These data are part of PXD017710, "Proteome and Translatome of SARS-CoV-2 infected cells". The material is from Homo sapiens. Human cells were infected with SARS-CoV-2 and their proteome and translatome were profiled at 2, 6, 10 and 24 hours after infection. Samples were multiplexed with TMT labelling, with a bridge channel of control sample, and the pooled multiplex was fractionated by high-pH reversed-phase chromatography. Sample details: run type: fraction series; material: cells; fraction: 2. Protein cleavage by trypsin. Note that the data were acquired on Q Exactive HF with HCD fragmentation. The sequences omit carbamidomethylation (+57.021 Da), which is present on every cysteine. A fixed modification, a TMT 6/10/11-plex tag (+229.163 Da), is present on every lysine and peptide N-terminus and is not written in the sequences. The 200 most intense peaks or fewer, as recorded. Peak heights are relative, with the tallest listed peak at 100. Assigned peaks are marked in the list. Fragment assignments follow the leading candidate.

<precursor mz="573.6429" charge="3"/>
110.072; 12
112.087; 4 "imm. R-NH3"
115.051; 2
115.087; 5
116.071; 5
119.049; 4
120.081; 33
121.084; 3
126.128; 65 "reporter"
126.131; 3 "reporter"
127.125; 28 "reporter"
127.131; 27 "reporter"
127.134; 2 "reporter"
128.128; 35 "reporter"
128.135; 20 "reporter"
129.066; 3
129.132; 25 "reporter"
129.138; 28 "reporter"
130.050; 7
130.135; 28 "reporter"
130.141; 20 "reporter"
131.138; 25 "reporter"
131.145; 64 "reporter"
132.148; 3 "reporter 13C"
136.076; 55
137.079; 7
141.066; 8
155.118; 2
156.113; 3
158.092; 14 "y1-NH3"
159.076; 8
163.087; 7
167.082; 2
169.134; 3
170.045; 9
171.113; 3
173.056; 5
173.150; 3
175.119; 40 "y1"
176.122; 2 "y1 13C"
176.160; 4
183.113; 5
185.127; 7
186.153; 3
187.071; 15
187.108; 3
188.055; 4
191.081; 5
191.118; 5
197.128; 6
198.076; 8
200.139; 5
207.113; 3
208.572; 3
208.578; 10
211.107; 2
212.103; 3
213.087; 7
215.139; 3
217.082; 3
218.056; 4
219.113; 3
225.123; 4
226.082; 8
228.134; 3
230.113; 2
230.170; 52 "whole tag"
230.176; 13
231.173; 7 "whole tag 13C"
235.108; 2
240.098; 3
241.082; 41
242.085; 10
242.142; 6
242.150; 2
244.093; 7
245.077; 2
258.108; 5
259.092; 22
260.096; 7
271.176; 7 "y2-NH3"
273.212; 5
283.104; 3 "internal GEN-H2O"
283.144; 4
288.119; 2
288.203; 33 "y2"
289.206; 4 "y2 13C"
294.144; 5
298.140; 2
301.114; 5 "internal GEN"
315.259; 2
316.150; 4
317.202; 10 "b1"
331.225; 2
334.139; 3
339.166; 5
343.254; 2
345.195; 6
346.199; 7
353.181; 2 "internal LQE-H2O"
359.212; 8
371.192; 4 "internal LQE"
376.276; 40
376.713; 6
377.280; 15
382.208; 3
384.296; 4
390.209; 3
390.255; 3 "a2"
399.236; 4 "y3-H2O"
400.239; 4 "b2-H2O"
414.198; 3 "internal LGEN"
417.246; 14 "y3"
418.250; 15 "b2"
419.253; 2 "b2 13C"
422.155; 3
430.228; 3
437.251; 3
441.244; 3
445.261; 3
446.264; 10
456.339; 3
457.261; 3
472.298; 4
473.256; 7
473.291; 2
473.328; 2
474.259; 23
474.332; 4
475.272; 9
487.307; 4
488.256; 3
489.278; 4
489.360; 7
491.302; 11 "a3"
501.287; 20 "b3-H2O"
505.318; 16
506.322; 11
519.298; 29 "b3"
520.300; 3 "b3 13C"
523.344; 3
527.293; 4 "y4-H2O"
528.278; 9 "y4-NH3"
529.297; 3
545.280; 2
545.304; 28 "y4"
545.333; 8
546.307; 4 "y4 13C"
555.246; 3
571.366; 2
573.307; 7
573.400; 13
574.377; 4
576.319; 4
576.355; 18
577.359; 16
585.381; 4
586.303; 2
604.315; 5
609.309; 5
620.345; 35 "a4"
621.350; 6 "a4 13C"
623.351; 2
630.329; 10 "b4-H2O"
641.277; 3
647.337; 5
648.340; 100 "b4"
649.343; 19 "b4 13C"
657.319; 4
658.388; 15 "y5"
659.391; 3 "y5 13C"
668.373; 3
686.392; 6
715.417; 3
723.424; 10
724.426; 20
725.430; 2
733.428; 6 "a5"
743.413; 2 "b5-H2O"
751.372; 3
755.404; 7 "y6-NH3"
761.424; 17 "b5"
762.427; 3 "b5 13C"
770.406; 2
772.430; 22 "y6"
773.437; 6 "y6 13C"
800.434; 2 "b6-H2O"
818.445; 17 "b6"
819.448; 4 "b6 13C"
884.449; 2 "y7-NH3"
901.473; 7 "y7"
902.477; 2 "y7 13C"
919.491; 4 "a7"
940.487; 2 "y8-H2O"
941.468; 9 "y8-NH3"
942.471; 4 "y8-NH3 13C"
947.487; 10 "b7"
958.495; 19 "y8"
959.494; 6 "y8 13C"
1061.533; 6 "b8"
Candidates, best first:
* STTELGENLQELR - secure, 99%
Modified residues: only the fixed ones
Calculated mass: 1717.9049 Da
Intensity explained: 55%
Cleavages seen: 12 of 12
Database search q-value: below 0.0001
Protein: Utrophin (UTRN, P46939)
Neutral mass: 1717.907 Da